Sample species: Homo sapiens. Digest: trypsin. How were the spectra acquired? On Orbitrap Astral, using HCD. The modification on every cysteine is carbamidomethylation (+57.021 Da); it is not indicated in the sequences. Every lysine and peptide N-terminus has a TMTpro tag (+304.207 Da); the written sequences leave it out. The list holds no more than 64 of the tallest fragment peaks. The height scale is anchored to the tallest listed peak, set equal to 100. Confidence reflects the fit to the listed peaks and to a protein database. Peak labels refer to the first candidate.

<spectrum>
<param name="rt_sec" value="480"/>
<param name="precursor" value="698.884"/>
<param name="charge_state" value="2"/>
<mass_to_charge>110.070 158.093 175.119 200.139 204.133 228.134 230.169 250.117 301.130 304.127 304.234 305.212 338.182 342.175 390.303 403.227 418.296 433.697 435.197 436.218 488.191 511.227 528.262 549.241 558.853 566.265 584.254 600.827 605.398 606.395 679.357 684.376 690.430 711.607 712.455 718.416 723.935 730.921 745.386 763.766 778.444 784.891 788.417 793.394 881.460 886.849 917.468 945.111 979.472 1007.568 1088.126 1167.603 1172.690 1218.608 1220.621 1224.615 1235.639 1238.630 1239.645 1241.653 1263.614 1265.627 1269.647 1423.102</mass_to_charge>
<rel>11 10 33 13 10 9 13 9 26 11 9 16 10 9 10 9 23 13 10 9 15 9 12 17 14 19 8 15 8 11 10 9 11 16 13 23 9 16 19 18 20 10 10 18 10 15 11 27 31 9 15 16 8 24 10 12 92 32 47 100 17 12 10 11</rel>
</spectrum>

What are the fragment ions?
158.093 [y1-NH3], 175.119 [y1], 305.212 [tag ion], 338.182 [y2], 342.175 [int NLN], 390.303 [a1], 418.296 [b1], 435.197 [y3-NH3], 549.241 [y4-NH3], 566.265 [y4], 679.357 [y5], 690.430 [a3], 718.416 [b3], 793.394 [y6], 979.472 [y7]

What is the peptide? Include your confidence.
LWNLNNYR
Posterior probability: 0.99

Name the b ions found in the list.
b1 and b3.

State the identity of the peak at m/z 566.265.
The ion at m/z 566.265 is y4, corresponding to the last 4 residues (NNYR), charge 1+.

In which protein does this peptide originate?
Pre-mRNA-processing-splicing factor 8 (PRPF8, Q6P2Q9), residues 1464 to 1471.

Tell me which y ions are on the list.
y1, y2, y4, y5, y6 and y7.